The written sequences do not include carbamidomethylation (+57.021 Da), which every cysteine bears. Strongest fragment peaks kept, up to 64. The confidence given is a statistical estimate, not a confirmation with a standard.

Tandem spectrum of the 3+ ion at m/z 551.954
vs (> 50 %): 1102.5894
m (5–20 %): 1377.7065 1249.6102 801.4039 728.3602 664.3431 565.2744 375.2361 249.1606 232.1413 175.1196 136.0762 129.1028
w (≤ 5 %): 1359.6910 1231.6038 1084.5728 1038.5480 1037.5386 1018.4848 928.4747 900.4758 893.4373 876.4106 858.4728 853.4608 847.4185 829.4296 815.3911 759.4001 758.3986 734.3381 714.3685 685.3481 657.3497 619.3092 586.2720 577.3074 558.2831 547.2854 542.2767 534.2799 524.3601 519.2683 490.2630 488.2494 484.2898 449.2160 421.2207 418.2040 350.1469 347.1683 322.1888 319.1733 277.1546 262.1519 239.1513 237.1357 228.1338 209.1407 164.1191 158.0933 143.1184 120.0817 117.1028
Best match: YIKPDHVHVFAN[Deamidated]GR, 0.99
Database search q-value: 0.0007
Protein's organism: Streptomyces rimosus
Observed mass: 1652.840 Da
Interpreted peaks:
- 120.0817: Imm-F
- 136.0762: Imm-Y
- 158.0933: y1-NH3+
- 175.1196: y1+
- 232.1413: y2+
- 249.1606: a2+
- 277.1546: b2+
- 347.1683: y3+
- 350.1469: int PDH
- 418.2040: y4+
- 449.2160: int PDHV
- 484.2898: b4-H2O+
- 519.2683: y9++
- 565.2744: y5+
- 586.2720: int PDHVH
- 664.3431: y6+
- 685.3481: int PDHVHV
- 801.4039: y7+
- 853.4608: b7+
- 900.4758: y8+
- 1037.5386: y9+
- 1038.5480: y9+ 13C
- 1231.6038: y11-H2O+
- 1249.6102: y11+
- 1359.6910: y12-H2O+
- 1377.7065: y12+

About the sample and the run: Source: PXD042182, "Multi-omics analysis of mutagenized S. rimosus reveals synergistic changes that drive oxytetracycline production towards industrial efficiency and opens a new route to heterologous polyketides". The biological source of the sample is Streptomyces rimosus subsp. rimosus. Sample conditions: material: cells. Protease: trypsin. For these measurements the instrument was Q Exactive HF. These are deconvoluted peaks, so an ion of higher charge, the precursor included, can appear at its 1+ m/z.